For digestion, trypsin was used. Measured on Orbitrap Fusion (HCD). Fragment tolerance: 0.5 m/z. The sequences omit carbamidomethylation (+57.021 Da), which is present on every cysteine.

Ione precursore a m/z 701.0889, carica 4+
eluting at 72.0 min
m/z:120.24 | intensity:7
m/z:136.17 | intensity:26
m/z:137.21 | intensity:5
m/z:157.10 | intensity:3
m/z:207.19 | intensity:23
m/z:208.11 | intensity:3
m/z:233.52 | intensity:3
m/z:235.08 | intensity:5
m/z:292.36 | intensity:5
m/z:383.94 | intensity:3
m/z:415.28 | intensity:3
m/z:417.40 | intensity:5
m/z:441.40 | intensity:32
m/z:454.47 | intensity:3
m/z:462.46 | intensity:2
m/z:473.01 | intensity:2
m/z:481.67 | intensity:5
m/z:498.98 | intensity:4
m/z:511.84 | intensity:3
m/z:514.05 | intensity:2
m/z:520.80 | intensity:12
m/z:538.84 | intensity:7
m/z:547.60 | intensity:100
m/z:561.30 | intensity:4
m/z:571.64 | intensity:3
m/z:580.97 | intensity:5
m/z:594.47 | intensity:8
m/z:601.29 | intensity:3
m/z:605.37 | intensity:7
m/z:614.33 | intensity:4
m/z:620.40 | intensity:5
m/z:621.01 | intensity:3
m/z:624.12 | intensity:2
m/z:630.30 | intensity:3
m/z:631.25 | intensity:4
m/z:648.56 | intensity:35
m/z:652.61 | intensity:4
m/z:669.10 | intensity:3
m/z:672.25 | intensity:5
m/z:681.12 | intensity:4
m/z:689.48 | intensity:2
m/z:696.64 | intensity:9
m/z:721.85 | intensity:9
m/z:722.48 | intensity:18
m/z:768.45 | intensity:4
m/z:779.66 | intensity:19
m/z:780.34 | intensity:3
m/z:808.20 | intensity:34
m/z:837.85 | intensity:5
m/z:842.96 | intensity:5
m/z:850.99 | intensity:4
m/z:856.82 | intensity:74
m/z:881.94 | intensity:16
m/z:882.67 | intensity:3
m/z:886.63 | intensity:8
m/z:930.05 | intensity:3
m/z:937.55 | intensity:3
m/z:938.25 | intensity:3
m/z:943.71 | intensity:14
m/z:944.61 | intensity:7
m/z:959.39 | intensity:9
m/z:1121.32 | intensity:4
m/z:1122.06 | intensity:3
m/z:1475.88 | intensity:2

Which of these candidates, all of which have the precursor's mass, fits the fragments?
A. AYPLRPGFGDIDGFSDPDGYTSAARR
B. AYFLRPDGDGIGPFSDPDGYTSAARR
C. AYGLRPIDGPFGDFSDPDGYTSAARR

C. Matched b and y ions stand at 16 for A, 12 for B and 23 for C.

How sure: almost certain
Annotation:
* 441.40 = y8++
* 498.98 = y9++
* 547.60 = y10++
* 648.56 = y12++
* 721.85 = y13++
* 779.66 = y14++
* 808.20 = y15++
* 930.05 = y17++
* 1121.32 = y21++
* 856.82 = y24+++
* 235.08 = b2
* 292.36 = b3
* 561.30 = b5
* 886.63 = b8
* 943.71 = b9
* 520.80 = b10++
* 594.47 = b11++
* 207.19 = a2
* 696.64 = prec-H2O++++
* 120.24 = immonium F
* 136.17 = immonium Y
* 944.61 = b9 13C